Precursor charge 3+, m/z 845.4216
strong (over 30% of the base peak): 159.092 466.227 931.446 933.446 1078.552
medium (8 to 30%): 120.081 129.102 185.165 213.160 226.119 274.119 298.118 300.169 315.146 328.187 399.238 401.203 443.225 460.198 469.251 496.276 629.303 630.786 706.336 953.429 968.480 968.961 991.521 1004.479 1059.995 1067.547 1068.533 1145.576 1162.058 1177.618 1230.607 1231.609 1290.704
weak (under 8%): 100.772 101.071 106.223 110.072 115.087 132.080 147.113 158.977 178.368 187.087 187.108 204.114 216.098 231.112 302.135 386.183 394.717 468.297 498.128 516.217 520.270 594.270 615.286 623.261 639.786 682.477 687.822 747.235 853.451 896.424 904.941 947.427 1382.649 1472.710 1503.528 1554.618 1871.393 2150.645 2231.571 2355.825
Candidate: VLWQAAGPDTISGATIPQGEQSTGK and a sodium ion in place of a proton (+21.982 Da), position not fixed by the fragments
Probability correct: 40%
Peak labels: 101.071 -> imm(Q); 129.102 -> y1-H2O; 147.113 -> y1; 159.092 -> imm(W); 185.165 -> a2; 187.108 -> y2-NH3; 213.160 -> b2; 216.098 -> int(QS); 226.119 -> int(PQ); 300.169 -> int(LW); 315.146 -> int(WQ); 386.183 -> int(WQA); 399.238 -> b3; 466.227 -> y9^2+; 520.270 -> y5; 706.336 -> y7; 896.424 -> y18-NH3^2+; 904.941 -> y18^2+; 931.446 -> y9; 933.446 -> y19^2+; 968.961 -> y20^2+; 1004.479 -> y21^2+; 1059.995 -> y22-NH3^2+; 1145.576 -> y11; 1472.710 -> b15-H2O

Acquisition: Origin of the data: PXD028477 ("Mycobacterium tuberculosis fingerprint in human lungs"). The study's record names Homo sapiens and Mycobacterium tuberculosis H37Rv. Recorded for this sample: material: exhaled breath condensate; extract: total protein, trypsin digest. Protease: trypsin. The mass spectrometer used for acquisition was Q Exactive HF-X.